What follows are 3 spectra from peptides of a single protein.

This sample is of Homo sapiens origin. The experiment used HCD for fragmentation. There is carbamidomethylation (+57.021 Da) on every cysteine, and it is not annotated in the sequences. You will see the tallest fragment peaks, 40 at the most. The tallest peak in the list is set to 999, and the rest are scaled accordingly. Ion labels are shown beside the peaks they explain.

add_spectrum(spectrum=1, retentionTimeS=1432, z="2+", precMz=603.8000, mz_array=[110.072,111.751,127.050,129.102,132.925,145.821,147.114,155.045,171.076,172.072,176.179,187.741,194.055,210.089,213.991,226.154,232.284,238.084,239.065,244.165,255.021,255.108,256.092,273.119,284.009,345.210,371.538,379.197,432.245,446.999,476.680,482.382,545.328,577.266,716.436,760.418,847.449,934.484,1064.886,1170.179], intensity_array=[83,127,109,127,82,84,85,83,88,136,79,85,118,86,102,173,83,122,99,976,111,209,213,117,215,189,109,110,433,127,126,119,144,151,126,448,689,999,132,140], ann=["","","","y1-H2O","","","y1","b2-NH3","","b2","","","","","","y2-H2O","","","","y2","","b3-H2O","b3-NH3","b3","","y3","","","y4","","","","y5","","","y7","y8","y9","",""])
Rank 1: NGTSSSQLSTPK (0.99)

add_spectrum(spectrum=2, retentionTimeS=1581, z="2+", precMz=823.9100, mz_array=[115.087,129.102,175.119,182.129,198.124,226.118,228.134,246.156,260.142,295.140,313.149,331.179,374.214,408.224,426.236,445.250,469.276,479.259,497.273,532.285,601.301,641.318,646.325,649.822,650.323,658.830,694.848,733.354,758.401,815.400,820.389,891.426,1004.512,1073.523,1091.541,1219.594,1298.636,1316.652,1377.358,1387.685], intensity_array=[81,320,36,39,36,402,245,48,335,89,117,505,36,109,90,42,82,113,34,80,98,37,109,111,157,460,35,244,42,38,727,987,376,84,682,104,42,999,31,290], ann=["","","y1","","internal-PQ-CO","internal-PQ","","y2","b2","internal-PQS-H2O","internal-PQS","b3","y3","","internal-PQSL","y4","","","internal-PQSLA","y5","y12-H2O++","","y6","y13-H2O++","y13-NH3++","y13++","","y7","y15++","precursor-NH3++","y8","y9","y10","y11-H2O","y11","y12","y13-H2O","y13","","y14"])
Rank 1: MKAPQSLASSNSAQAR (0.90)

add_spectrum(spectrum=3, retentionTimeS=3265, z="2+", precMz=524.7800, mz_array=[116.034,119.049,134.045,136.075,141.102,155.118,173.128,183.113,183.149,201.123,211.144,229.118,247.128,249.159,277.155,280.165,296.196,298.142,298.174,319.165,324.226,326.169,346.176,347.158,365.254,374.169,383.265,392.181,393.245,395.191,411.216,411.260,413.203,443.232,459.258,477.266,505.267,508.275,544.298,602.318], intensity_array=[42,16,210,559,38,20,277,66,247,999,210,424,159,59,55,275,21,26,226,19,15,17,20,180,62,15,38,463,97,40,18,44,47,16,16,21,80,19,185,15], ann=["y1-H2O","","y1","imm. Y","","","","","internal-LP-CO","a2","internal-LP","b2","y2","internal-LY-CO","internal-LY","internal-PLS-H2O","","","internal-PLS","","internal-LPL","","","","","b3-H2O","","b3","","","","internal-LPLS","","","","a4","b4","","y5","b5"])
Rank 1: DLYLPLSLD (0.99)

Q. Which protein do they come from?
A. Neuronal migration protein doublecortin (DCX, O43602).

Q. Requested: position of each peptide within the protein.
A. MKAPQSLASSNSAQAR (156-171), NGTSSSQLSTPK (317-328), DLYLPLSLD (348-356).

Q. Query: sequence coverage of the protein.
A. In residues: 37 of 365, or 10%.